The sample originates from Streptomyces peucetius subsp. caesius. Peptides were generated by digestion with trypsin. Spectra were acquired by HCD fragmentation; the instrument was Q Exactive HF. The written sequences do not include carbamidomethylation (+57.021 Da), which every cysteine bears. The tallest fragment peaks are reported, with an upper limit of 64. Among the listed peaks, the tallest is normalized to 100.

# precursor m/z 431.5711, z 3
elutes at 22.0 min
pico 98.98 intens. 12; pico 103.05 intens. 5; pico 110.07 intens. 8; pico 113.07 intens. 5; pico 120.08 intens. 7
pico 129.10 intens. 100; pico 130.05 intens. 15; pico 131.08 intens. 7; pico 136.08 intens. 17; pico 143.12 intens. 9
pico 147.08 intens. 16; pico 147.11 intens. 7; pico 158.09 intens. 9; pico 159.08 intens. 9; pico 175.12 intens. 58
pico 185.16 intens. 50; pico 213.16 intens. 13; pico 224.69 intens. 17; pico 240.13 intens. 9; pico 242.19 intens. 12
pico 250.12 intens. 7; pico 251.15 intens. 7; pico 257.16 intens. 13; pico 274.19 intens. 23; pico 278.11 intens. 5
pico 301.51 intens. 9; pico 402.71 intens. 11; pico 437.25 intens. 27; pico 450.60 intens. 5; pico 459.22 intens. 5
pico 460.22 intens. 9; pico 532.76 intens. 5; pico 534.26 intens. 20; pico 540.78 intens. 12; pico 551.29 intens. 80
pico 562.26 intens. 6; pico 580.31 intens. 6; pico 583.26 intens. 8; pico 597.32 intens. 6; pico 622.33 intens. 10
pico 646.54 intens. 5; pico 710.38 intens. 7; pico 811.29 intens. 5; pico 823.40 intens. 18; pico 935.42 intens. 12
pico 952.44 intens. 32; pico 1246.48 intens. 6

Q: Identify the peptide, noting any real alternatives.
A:
1. VLKENSANYVR (confidence 0.99)

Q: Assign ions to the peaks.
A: 131.08 int SA-CO, 136.08 immonium Y, 158.09 y1-NH3, 159.08 int SA, 175.12 y1, 185.16 a2, 213.16 b2, 242.19 int LK, 250.12 int NY-CO, 257.16 y2-NH3, 274.19 y2, 278.11 int NY, 437.25 y3, 459.22 int KENS, 534.26 y4-NH3, 540.78 y9^2, 551.29 y4, 597.32 y10^2, 622.33 y5, 823.40 y7, 935.42 y8-NH3, 952.44 y8

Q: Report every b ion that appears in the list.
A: b2.